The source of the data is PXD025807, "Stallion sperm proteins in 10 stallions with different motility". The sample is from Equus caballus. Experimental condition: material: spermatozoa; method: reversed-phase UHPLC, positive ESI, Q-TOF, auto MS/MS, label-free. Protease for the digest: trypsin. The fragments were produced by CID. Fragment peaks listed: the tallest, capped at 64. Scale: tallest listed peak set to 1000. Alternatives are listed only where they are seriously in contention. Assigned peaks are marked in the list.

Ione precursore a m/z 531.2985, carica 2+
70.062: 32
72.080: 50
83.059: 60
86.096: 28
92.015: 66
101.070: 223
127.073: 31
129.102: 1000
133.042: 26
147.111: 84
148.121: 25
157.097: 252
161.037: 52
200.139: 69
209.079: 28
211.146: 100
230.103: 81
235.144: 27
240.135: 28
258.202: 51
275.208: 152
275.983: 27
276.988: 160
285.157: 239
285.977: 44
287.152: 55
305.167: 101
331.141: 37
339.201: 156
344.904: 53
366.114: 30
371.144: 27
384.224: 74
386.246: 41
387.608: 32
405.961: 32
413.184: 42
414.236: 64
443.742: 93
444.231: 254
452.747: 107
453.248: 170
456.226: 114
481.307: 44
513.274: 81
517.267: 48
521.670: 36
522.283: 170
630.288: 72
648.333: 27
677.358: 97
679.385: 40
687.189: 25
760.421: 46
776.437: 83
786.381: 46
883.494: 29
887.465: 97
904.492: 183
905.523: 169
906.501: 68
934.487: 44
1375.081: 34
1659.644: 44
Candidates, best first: unknown
Observed mass: 1060.582 Da